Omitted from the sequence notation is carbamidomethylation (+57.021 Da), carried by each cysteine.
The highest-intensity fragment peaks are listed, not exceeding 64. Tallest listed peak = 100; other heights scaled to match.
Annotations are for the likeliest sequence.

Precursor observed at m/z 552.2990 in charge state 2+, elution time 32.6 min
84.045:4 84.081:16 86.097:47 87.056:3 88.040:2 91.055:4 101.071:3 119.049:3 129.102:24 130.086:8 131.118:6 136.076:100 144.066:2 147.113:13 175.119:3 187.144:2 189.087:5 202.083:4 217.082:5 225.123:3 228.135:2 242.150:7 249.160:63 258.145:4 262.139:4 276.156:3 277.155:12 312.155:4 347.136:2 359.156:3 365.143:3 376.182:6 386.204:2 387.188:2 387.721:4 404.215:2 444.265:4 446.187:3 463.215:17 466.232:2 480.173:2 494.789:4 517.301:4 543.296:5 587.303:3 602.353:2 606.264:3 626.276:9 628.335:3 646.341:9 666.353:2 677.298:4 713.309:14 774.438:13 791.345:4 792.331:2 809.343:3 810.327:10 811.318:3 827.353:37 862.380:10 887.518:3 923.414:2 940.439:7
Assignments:
mz,ion
147.113,y1 +K
276.156,y2 +E
404.215,y3 +Q
517.301,y4 +I
646.341,y5 +E
774.438,y6 +K
387.721,y6^2
887.518,y7 +I
444.265,y7^2
494.789,y8^2 +T
217.082,b2 +DT
587.303,b5 +IKE
129.102,y1-H2O
130.086,y1-NH3
258.145,y2-H2O
386.204,y3-H2O
387.188,y3-NH3
628.335,y5-H2O
312.155,b3-H2O
88.040,a1
189.087,a2
543.296,parent-H2O^2
84.045,immonium E-H2O
84.081,immonium K-NH3
86.097,immonium L/I
101.071,immonium Q
Sequence: DTIKEIQEK - 0.99
Mods: none | Elemental formula: C47H82N12O18 | Explained intensity: 34% | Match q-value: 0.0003 | Organism: Segatella baroniae | Precursor neutral mass: 1102.583 Da
Another precursor seems to contribute: YLNSYSNDK (2+), giving y2 262.139, b2 277.155, y3 376.182, y4 463.215, y5 626.276, y6 713.309, y7 827.353, y8 940.439

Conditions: The sample derives from Segatella baroniae B14. Sample conditions: strain: B14; material: cells; medium: M2-B. Cleavage enzyme: trypsin. Run on Q Exactive HF, fragmented with HCD.